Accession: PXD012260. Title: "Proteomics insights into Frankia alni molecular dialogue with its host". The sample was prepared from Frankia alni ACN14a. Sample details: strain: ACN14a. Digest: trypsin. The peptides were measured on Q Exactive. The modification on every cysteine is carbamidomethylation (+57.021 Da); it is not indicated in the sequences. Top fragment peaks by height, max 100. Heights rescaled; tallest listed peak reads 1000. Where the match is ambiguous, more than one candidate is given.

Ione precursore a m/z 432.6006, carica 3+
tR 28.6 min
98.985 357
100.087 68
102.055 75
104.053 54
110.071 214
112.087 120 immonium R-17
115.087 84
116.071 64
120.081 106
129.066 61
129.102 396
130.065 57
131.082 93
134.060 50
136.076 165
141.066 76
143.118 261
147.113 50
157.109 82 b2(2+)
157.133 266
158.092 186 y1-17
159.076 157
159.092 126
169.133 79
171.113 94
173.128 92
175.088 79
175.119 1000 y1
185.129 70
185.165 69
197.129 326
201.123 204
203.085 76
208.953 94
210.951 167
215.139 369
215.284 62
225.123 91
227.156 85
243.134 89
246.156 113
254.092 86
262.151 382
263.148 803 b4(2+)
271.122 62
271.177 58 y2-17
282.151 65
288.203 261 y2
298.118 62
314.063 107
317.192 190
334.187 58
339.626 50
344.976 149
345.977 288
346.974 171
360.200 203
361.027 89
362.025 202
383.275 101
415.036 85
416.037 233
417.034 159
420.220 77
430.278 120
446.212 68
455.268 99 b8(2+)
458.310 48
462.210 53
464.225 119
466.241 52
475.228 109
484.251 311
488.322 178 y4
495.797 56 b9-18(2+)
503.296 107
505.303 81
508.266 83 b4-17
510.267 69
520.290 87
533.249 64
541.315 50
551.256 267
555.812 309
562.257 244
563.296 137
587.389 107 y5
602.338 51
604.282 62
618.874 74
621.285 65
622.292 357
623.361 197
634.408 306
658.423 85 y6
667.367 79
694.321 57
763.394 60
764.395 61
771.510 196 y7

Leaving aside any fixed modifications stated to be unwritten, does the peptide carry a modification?
Modifications to report: none.

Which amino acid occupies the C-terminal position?
Arginine, R.

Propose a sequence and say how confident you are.
1) RRPDIAVTVLR (firm)

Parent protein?
UDP-glucose 4-epimerase (galE, Q0RS23), residues 145 to 155.

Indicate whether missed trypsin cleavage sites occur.
Missed cleavage count: 1; located after R1.